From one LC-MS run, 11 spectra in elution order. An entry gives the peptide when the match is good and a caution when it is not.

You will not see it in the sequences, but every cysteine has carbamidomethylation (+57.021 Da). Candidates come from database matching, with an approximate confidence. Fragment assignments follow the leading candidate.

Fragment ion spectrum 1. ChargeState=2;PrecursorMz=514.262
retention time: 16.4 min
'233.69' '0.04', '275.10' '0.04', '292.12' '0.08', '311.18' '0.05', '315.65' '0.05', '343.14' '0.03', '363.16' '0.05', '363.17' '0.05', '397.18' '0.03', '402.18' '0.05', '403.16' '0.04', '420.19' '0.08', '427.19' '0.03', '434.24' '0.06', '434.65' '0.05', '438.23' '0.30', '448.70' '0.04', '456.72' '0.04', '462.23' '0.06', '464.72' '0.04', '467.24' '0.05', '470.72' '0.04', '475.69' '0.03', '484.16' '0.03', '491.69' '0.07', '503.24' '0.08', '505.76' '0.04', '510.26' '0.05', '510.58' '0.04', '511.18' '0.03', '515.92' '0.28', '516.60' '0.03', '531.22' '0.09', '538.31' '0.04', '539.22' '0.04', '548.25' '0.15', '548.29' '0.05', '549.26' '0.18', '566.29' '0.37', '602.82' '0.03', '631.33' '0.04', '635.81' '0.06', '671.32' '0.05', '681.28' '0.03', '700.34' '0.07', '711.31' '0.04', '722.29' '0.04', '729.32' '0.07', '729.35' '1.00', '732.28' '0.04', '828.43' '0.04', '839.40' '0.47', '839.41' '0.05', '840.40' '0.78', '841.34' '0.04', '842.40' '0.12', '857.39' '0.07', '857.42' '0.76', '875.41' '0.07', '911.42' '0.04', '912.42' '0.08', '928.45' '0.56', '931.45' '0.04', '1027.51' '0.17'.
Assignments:
  420.19 internal QYQ
  438.23 y4
  462.23 b4
  464.72 y8 2+
  505.76 parent-NH3 2+
  549.26 y5-NH3
  566.29 y5
  700.34 b7-H2O
  729.35 y6
  840.40 y7-NH3
  857.42 y7
  911.42 y8-NH3
  928.45 y8
Peptide candidates:
* VAQYQGAYK: confident
Share of listed intensity explained: 56% | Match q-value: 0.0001 | Source protein: Pyruvate dehydrogenase E1 component subunit beta (CCNA_01800, A0A0H3C950) | Protein's organism: Caulobacter vibrioides | Neutral mass: 1026.509 Da

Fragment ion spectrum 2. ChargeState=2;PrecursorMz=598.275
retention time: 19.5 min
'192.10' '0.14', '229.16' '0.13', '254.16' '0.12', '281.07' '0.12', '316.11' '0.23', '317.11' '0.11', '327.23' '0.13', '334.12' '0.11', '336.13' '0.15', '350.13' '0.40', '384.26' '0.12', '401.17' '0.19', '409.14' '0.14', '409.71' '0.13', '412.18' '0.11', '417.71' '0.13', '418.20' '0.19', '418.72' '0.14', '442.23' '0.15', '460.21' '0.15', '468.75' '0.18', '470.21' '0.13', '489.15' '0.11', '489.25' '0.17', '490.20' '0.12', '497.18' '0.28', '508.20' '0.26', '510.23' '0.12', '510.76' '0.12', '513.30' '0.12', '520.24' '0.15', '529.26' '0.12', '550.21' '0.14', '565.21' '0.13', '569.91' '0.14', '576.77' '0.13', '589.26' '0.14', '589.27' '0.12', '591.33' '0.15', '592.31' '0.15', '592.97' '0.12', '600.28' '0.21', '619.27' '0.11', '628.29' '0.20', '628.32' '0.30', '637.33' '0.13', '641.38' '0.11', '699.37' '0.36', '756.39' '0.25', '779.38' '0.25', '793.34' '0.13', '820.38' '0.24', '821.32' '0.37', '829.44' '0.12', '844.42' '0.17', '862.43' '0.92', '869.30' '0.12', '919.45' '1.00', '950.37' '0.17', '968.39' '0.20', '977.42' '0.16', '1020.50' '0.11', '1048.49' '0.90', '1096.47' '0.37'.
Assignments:
  316.11 y3-H2O
  334.12 y3
  350.13 internal DAY
  384.26 b4
  497.18 y4
  513.30 b5
  550.21 y5-H2O
  589.27 parent-H2O 2+
  699.37 b7
  844.42 b8-H2O
  862.43 b8
  869.30 y8
  919.45 b9
  950.37 y9-H2O
  968.39 y9
  1020.50 a10
  1048.49 b10
  1096.47 y10
Peptide candidates:
* VKVGEDAYGEE: confident
Share of listed intensity explained: 44% | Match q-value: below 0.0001 | Source protein: Arginine N-succinyltransferase, beta chain (CCNA_01678, A0A0H3CA03) | Protein's organism: Caulobacter vibrioides | Neutral mass: 1194.535 Da

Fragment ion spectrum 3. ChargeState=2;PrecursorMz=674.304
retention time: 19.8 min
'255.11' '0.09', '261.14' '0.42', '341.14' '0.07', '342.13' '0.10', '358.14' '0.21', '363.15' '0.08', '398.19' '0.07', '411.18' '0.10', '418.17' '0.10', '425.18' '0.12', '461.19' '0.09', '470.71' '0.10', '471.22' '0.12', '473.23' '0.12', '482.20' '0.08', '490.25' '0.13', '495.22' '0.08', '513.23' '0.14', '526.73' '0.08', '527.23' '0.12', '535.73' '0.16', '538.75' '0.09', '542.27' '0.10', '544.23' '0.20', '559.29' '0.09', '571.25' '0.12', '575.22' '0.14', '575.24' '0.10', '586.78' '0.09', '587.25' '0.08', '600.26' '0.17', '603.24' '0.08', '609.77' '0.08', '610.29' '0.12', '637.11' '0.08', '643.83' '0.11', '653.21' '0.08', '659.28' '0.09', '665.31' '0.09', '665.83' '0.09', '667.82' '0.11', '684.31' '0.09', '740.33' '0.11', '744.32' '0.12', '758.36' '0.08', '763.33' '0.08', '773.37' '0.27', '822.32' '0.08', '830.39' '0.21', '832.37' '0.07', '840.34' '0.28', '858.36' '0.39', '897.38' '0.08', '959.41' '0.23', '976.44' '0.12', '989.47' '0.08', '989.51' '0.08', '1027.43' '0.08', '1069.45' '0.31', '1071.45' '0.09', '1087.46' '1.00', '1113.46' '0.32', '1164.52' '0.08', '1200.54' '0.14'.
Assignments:
  255.11 b4-H2O
  261.14 y2
  490.25 y4
  513.23 internal PGETQ
  575.24 b8
  665.31 parent-H2O 2+
  773.37 y7
  830.39 y8
  840.34 b11-H2O
  858.36 b11
  959.41 b12
  1069.45 b13-H2O
  1087.46 b13
  1200.54 b14
Peptide candidates:
* GGTGSTGGPGETQIE: probable
Share of listed intensity explained: 42% | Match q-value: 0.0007 | Source protein: GTPase HflX (hflX, A0A0H3C7H6) | Protein's organism: Caulobacter vibrioides | Neutral mass: 1346.593 Da

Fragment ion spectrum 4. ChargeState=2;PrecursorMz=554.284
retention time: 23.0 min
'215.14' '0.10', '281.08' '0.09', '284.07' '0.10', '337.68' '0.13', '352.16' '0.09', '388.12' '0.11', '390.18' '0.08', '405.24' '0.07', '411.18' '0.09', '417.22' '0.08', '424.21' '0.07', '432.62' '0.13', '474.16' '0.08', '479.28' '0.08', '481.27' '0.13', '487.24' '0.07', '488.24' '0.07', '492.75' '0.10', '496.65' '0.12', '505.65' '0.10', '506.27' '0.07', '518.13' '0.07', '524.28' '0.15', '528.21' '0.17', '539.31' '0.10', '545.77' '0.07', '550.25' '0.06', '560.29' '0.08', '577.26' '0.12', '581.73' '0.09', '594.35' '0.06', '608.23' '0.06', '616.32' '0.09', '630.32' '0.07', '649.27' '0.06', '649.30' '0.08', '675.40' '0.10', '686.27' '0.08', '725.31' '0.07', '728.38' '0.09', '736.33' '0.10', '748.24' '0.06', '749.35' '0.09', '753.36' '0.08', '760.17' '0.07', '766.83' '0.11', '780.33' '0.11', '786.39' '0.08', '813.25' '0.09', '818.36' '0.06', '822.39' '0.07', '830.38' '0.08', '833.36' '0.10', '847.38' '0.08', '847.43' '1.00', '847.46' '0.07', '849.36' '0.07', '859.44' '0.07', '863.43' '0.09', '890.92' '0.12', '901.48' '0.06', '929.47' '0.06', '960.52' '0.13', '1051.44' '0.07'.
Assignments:
  390.18 y3
  487.24 y4
  506.27 b5-H2O
  524.28 b5
  545.77 parent-NH3 2+
  822.39 y7
  847.43 b8
  960.52 b9
Peptide candidates:
* VVSHTPPELE: confident
Share of listed intensity explained: 25% | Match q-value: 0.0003 | Source protein: Exodeoxyribonuclease III (CCNA_03821, A0A0H3CG43) | Protein's organism: Caulobacter vibrioides | Neutral mass: 1106.553 Da

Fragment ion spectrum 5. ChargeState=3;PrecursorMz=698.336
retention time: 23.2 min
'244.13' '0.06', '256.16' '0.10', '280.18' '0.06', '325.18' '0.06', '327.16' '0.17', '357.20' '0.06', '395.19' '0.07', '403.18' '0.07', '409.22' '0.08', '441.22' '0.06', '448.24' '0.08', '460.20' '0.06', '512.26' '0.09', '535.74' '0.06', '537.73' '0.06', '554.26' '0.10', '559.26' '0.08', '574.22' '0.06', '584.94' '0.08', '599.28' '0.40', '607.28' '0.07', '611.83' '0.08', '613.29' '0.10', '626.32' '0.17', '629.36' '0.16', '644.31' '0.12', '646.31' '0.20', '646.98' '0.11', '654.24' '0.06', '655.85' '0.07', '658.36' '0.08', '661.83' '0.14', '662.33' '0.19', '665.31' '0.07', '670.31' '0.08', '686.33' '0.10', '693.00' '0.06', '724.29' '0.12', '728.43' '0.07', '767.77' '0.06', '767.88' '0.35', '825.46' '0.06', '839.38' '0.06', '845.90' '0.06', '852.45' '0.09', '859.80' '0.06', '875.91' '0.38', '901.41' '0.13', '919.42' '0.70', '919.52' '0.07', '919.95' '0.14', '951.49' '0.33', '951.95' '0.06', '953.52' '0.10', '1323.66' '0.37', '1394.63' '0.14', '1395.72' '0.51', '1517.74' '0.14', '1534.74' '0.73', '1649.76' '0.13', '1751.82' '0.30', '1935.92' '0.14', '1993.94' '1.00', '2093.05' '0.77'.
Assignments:
  256.16 b3
  325.18 b4-H2O
  403.18 internal VSTD
  441.22 y3
  512.26 y4
  559.26 b6
  599.28 y5
  613.29 y17 3+
  626.32 y11 2+
  646.31 y18 3+
  661.83 y12 2+
  662.33 y12 2+ isotope
  665.31 y19 3+
  767.88 y14 2+
  875.91 y16 2+
  919.42 y17 2+
  951.49 y9
  1517.74 y14-NH3
  1534.74 y14
  1649.76 y15
  1993.94 y19
Peptide candidates:
* VGVSTDPDAHYGPVVSAQ(deam)HR: probable
Share of listed intensity explained: 51% | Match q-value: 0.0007 | Source protein: methylmalonate-semialdehyde dehydrogenase (CoA acylating) (CCNA_02357, A0A0H3CA89) | Protein's organism: Caulobacter vibrioides | Neutral mass: 2091.986 Da

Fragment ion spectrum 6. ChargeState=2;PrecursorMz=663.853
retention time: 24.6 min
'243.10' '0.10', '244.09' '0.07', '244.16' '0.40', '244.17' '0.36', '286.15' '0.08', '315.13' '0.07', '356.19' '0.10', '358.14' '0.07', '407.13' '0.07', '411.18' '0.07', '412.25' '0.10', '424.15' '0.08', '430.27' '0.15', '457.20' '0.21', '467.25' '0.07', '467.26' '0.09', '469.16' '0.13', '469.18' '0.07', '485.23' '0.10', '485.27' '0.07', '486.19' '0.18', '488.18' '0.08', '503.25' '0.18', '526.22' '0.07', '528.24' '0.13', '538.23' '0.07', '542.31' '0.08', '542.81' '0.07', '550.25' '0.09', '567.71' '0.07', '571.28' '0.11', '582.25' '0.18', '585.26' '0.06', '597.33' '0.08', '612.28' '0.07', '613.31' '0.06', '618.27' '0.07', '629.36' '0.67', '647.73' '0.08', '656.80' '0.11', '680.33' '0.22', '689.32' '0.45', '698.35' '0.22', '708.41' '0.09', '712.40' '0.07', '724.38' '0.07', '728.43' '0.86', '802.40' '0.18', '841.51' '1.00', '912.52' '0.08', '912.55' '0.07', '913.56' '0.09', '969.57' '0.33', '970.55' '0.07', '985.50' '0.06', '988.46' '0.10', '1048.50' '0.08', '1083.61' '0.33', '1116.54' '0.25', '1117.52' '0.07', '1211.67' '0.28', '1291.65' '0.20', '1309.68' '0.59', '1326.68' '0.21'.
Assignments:
  244.09 b2
  244.17 y2
  356.19 internal NGAI
  358.14 b3
  412.25 y4-H2O
  430.27 y4
  469.16 b5-NH3
  486.19 b5
  542.31 y11 2+
  582.25 b6-NH3
  629.36 y6
  680.33 b7-H2O
  698.35 b7
  728.43 y7
  841.51 y8
  912.55 y9
  969.57 y10
  1083.61 y11
Peptide candidates:
* NQ(deam)NGAIVAQSVPK: possible
* N(deam)QNGAIVAQSVPK: unlikely
The fragments leave the site open.
Source protein: TonB-dependent receptor (CCNA_00210, A0A0H3C4Q2) | Protein's organism: Caulobacter vibrioides | Neutral mass: 1325.691 Da

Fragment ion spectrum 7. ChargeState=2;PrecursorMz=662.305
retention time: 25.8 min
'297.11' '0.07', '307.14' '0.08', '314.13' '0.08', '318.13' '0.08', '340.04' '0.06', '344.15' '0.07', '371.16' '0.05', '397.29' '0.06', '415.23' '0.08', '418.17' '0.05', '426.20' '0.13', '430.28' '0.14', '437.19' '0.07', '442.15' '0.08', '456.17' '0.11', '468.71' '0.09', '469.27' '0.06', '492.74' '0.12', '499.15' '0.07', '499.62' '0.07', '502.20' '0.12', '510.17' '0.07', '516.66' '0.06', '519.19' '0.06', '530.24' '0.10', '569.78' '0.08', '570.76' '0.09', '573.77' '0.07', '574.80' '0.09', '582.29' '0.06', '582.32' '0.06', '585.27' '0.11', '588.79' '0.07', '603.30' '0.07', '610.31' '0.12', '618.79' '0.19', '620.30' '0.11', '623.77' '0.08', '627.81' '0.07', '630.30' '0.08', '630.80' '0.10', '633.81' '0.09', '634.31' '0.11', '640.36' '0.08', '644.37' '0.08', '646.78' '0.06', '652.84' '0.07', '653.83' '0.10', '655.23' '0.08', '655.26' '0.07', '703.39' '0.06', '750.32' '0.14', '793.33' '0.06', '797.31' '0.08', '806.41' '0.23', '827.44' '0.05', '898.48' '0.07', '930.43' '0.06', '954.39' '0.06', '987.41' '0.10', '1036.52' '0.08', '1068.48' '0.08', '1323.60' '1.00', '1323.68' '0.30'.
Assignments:
  371.16 b4
  430.28 y4
  468.71 y9-NH3 2+
  618.79 y12 2+
  630.30 parent-CH4SO 2+
  630.80 parent-CH4SO 2+ isotope
  806.41 y8
  1068.48 y10
  1323.60 parent
Peptide candidates:
* SPADM(ox)GFGDAAIR: likely
Neutral mass: 1322.595 Da

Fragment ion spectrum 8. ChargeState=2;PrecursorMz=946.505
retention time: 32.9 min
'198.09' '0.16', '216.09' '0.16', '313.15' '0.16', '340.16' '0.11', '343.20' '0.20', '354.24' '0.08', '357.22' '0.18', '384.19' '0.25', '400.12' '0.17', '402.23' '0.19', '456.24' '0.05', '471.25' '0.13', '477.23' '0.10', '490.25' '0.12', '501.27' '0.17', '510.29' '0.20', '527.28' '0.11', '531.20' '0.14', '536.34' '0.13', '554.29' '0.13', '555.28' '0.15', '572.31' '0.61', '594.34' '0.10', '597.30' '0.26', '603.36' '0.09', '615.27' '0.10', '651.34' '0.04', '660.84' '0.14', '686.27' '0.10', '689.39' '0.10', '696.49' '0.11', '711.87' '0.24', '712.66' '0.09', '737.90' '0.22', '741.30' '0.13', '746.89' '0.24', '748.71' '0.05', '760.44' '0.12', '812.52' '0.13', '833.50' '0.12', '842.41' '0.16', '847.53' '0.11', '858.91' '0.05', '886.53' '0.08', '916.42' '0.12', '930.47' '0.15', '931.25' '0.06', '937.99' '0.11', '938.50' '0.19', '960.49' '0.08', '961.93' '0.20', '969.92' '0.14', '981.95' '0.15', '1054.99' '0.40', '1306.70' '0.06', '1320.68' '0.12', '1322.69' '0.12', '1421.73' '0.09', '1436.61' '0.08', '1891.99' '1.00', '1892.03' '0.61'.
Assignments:
  198.09 b2-H2O
  216.09 b2
  471.25 b5
  554.29 b6-H2O
  555.28 b6-NH3
  572.31 b6
  651.34 b7-H2O
  660.84 y13 2+
  689.39 y6
  737.90 y15-H2O 2+
  746.89 y15 2+
  760.44 y7
  937.99 parent-NH3 2+
  938.50 parent-NH3 2+ isotope
  960.49 b10
  1320.68 y13
  1421.73 y14
  1891.99 parent
Peptide candidates:
* QSLAATPGAYTAASTVNLR: likely
Neutral mass: 1890.995 Da

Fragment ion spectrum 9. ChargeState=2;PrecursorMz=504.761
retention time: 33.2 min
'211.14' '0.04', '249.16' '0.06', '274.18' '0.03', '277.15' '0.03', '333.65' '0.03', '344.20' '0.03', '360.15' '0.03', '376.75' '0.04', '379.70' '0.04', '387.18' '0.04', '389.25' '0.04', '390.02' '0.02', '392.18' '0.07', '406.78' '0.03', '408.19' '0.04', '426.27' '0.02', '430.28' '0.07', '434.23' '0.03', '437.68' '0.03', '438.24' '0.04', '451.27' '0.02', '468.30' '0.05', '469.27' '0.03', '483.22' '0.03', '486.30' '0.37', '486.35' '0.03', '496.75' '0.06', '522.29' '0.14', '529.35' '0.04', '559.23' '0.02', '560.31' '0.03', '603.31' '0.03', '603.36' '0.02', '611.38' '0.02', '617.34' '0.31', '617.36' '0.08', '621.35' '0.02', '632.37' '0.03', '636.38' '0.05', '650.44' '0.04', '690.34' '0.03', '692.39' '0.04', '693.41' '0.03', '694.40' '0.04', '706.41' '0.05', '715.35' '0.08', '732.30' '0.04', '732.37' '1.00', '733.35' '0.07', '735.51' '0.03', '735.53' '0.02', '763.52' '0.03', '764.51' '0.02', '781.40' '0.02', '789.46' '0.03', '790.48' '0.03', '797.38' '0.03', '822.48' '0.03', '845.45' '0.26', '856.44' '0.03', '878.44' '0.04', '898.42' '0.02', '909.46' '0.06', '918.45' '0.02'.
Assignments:
  211.14 internal PL
  249.16 a2
  389.25 y3
  392.18 b3
  468.30 y4-H2O
  469.27 y4-NH3
  486.30 y4
  617.34 y5
  715.35 b6-H2O
  732.37 y6
  733.35 b6
  845.45 y7
Peptide candidates:
* YLDMPLTR: confident
Share of listed intensity explained: 56% | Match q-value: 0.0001 | Source protein: Ribose-phosphate pyrophosphokinase (prs, B8GZV1) | Protein's organism: Caulobacter vibrioides | Neutral mass: 1007.507 Da

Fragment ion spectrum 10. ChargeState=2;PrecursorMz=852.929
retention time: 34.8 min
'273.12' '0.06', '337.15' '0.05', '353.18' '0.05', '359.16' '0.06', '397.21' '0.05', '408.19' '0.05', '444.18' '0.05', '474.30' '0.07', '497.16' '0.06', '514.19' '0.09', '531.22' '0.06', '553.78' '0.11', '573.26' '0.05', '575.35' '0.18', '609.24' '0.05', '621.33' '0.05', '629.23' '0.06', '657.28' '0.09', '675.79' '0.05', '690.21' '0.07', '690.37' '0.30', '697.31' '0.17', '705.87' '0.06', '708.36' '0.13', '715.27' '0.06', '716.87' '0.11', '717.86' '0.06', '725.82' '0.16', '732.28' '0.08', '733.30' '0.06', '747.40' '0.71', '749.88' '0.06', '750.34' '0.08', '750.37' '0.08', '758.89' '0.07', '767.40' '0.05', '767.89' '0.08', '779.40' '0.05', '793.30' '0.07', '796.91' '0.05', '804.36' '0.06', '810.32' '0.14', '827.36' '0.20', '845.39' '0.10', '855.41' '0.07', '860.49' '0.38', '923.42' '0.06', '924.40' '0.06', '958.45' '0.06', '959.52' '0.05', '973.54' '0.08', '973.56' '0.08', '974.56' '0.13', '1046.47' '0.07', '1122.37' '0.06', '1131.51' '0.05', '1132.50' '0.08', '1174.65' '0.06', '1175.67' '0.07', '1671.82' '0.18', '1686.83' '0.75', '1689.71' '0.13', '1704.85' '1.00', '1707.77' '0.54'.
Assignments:
  273.12 b3
  444.18 b5
  474.30 y4
  514.19 b6-NH3
  531.22 b6
  575.35 y5
  690.37 y6
  708.36 y14-NH3 2+
  715.27 b8-NH3
  716.87 y14 2+
  732.28 b8
  747.40 y7
  758.89 y15-NH3 2+
  767.40 y15 2+
  827.36 b9-H2O
  845.39 b9
  860.49 y8
  958.45 b10
  973.56 y9
  1174.65 y11
  1175.67 y11 isotope
  1704.85 parent
Peptide candidates:
* GNTNGSNSLLGDTSLVR: confident
Share of listed intensity explained: 48% | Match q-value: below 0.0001 | Source protein: TonB-dependent receptor (CCNA_02910, A0A0H3CBS1) | Protein's organism: Caulobacter vibrioides | Neutral mass: 1703.843 Da

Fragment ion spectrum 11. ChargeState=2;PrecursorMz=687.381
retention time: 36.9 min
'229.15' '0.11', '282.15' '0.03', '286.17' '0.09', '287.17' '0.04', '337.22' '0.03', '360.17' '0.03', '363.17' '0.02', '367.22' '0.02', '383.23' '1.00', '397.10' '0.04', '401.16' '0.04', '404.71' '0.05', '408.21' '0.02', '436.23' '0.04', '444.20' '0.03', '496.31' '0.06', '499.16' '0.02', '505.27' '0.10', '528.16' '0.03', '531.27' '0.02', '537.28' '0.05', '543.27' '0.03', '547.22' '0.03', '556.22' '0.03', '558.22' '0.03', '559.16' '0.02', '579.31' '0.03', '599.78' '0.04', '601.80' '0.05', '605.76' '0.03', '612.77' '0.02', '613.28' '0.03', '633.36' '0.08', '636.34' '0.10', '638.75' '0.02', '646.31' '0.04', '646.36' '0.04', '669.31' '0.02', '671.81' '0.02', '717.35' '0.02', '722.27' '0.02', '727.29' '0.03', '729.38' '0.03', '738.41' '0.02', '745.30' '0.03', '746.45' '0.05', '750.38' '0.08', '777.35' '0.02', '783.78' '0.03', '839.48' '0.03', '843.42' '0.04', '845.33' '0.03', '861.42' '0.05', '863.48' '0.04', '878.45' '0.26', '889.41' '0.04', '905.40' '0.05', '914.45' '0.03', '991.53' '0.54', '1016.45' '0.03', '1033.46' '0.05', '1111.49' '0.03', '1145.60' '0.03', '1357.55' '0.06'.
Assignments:
  229.15 y2
  286.17 y3
  383.23 y4
  436.23 b5
  496.31 y5
  537.28 b6
  636.34 b7
  738.41 y8
  750.38 b8
  861.42 b10-NH3
  878.45 b10
  991.53 b11
  1145.60 b13
Peptide candidates:
* AGHAVTVNGAIPGPL: confident
Share of listed intensity explained: 58% | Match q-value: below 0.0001 | Source protein: Multicopper oxidase PcoA (CCNA_01015, A0A0H3C598) | Protein's organism: Caulobacter vibrioides | Neutral mass: 1372.747 Da

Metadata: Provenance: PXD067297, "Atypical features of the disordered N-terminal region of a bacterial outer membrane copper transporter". Species of origin: Caulobacter vibrioides NA1000. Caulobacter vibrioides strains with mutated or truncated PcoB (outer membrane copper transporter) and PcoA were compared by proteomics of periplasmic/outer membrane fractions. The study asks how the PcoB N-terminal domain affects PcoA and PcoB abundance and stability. Experimental condition: strain: NA1000; medium: PYE. The sample was digested using trypsin. The instrument in this experiment was timsTOF Pro.